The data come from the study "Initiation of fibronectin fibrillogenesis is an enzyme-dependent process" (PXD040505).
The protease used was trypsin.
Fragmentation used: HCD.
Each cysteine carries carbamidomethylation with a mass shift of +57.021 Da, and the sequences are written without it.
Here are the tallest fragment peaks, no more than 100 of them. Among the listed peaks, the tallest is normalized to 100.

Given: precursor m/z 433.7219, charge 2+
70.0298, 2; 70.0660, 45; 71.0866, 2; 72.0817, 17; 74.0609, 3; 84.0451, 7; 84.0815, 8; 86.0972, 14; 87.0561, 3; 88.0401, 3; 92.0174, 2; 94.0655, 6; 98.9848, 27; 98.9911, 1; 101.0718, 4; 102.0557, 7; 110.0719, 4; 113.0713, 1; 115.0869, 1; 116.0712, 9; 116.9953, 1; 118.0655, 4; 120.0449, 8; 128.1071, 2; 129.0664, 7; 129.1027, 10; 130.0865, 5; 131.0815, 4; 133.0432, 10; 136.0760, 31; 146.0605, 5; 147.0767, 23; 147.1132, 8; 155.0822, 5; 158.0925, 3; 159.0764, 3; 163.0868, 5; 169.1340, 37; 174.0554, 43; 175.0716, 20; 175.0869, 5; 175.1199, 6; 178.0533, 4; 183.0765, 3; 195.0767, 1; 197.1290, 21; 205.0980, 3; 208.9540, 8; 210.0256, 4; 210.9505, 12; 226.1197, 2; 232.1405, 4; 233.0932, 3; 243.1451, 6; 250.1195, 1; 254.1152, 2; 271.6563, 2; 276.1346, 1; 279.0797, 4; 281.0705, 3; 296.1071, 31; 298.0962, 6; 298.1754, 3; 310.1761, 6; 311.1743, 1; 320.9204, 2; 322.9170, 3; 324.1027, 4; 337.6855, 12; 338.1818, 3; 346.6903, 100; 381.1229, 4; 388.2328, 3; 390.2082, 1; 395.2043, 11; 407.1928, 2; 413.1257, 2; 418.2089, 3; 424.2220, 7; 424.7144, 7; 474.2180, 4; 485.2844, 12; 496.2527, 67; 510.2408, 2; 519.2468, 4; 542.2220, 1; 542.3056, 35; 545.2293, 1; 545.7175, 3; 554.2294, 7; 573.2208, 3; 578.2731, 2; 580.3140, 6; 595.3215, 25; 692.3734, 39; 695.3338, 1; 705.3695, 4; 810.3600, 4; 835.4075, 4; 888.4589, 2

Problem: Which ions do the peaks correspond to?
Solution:
175.1199,y1
338.1818,y2
395.2043,y3
496.2527,y4
595.3215,y5
692.3734,y6
346.6903,y6²⁺
390.2082,y7²⁺
175.0716,b2
158.0925,y1-NH3
337.6855,y6-H2O²⁺
254.1152,b3-H2O
147.0767,a2
424.7144,precursor-H2O²⁺
131.0815,internal TG-CO
159.0764,internal TG
169.1340,internal PV-CO
197.1290,internal PV
298.1754,internal PVT
70.0660,imm P
72.0817,imm V
74.0609,imm T
136.0760,imm Y

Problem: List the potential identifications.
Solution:
* SSPVTGYR 99%

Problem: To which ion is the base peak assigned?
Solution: What appears at m/z 346.6903 is y6²⁺, namely the last 6 residues (PVTGYR), charge 2+.

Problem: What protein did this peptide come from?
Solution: Fibronectin (FN1, P02751), residues 1657 to 1664.

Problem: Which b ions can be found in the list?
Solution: b2.

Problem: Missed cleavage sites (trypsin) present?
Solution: Missed cleavages: none.